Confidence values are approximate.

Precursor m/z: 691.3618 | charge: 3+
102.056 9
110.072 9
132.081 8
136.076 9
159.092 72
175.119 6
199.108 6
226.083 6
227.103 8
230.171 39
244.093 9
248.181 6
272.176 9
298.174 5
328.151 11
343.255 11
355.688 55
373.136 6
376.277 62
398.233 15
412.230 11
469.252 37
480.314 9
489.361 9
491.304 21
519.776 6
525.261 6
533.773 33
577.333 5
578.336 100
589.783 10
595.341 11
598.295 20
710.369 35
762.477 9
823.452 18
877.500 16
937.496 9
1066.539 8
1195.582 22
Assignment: [+229.1629]-LHDDINEEWISDK[+229.1629] (secure)
Modified residues: a TMT 6/10/11-plex tag on the N-terminus and a TMT 6/10/11-plex tag on K13
Bond coverage: 11 of 12
Protein: NADH-ubiquinone oxidoreductase 75 kDa subunit, mitochondrial (NDUFS1, I3KDG7)
Residues: 297-309
Protein's organism: Oreochromis niloticus
Order not shown by the fragments: W9-I10
Explained peaks: [(376.277, "y(1)"), (491.304, "y(2)"), (578.336, "y(3)"), (877.500, "y(5)"), (343.255, "b(1)"), (480.314, "b(2)"), (595.341, "b(3)"), (298.174, "b(3)(2+)"), (710.369, "b(4)"), (355.688, "b(4)(2+)"), (823.452, "b(5)"), (412.230, "b(5)(2+)"), (937.496, "b(6)"), (469.252, "b(6)(2+)"), (1066.539, "b(7)"), (533.773, "b(7)(2+)"), (1195.582, "b(8)"), (598.295, "b(8)(2+)"), (577.333, "b(3)-H2O"), (525.261, "b(7)-NH3(2+)"), (589.783, "b(8)-NH3(2+)"), (226.083, "NE-H2O internal"), (244.093, "NE internal"), (373.136, "NEE internal"), (102.056, "imm. E"), (110.072, "imm. H"), (159.092, "imm. W"), (230.171, "intact tag")]

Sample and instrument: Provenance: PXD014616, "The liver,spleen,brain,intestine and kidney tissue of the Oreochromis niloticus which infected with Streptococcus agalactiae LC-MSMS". Organism(s): Oreochromis niloticus niloticus. The sample: fraction: 5. Cleavage enzyme: trypsin. Note that the data were acquired on Q Exactive with HCD fragmentation.